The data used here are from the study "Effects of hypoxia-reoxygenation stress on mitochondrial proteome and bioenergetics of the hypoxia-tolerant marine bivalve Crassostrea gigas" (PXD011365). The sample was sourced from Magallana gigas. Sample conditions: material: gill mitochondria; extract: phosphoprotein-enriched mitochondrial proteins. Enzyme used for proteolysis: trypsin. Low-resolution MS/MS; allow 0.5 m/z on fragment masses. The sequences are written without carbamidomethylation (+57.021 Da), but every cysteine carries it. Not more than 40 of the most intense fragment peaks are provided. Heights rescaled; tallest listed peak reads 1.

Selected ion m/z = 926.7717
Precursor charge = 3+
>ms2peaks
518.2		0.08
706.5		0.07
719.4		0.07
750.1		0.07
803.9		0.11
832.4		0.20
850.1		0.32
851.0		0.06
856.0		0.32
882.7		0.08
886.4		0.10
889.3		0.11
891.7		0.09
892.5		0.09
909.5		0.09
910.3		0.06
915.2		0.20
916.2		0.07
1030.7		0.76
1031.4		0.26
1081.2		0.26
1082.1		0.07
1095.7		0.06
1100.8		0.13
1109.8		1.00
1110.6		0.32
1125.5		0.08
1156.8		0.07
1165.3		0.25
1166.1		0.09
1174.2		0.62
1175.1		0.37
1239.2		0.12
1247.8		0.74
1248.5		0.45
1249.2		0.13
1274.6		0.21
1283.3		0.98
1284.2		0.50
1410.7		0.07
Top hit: NVAFEGTPNLEGFYDFNSKDETKR
ID confidence: fairly high, 90%
Close rivals: none close
Modified residues: none
Chemical formula: C123H180N32O42
Calculated mass: 2777.2933 Da
Precursor error: -0.0 ppm
Matched intensity: 57%
Bonds covered: 7 of 23
Observed mass: 2777.293 Da
Stretches of unproven order: N1-V2, P8-E11, G12-R24
Peak assignments: 719.4 [b7]; 803.9 [y13^2+]; 832.4 [y21^3+]; 856.0 [y22^3+]; 1030.7 [y17^2+]; 1081.2 [y18^2+]; 1109.8 [y19^2+]; 1165.3 [y20-18^2+]; 1174.2 [y20^2+]; 1247.8 [y21^2+]; 1274.6 [y22-17^2+ or y22-18^2+]; 1283.3 [y22^2+]